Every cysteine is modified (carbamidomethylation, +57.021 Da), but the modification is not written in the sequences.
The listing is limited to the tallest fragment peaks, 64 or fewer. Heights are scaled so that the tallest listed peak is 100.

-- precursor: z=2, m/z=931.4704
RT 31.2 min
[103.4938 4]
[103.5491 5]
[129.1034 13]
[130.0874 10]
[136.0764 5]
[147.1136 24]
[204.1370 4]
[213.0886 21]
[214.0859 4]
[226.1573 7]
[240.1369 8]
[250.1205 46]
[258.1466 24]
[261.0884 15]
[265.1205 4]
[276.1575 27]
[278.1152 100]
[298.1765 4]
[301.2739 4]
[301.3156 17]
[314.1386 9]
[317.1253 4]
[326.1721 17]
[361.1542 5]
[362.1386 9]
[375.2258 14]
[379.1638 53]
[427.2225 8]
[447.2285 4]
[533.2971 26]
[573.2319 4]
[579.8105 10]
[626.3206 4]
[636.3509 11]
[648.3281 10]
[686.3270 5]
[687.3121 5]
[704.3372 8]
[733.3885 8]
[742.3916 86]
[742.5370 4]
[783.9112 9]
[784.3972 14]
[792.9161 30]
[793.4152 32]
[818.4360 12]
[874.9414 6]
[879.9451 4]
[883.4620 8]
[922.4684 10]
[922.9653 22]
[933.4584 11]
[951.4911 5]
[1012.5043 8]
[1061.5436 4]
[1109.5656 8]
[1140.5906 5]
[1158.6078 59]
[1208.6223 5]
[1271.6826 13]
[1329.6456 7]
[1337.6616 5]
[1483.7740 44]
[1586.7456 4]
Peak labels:
mz,ion
147.1136,y1
276.1575,y2
375.2258,y3
533.2971,y5
648.3281,y6
818.4360,y8
933.4584,y9
1158.6078,y11
579.8105,y11^2
1271.6826,y12
636.3509,y12^2
1483.7740,y14
742.3916,y14^2
792.9161,y15^2
278.1152,b2
379.1638,b3
704.3372,b6
1329.6456,b12
129.1034,y1-H2O
130.0874,y1-NH3
258.1466,y2-H2O
1140.5906,y11-H2O
733.3885,y14-H2O^2
783.9112,y15-H2O^2
784.3972,y15-NH3^2
261.0884,b2-NH3
361.1542,b3-H2O
362.1386,b3-NH3
573.2319,b5-H2O
250.1205,a2
922.4684,prec-H2O^2
922.9653,prec-NH3^2
213.0886,PD internal
226.1573,PK internal
265.1205,YT internal
314.1386,TPD internal
326.1721,PDL internal
427.2225,TPDL internal
626.3206,PKDAVD internal
136.0764,immonium Y
793.4152,y15^2 iso1
Possible peptides:
  NYTPDLPKDAVDSAVEK - 99%
Monoisotopic mass: 1860.9105 Da | Intensity explained: 87% | Bond coverage: 11 of 16 | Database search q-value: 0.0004 | Protein match: Stromelysin-1 (MMP3, P08254) | Position in protein: 120-136 | Protein's organism: Homo sapiens | Precursor neutral mass: 1860.926 Da | Peptide ends: one end was not made by the enzyme | Stretches of unproven order: N1-Y2, P4-D5, P7-K8, A10-V11, S13-A14

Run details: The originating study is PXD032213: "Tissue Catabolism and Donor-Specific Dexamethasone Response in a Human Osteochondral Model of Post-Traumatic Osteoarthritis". The specimen is from Homo sapiens. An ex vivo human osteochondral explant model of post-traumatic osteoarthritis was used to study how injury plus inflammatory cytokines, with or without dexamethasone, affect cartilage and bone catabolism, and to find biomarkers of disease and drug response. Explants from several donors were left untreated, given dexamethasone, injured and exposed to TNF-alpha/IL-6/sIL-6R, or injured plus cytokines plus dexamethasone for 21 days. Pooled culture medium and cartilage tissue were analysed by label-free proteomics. Experimental condition: material: explant culture medium; clinical group: normal (Collins grade 0-1); treatment: mechanical injury + TNF-alpha/IL-6/sIL-6R; dose: 60% strain impact; 25 ng/mL TNF-alpha + 50 ng/mL IL-6 + 250 ng/mL sIL-6R; time: pooled medium days 3-21; medium: low-glucose phenol red-free DMEM. Proteolysis: trypsin. Fragmentation by HCD; spectra measured on Q Exactive HF-X.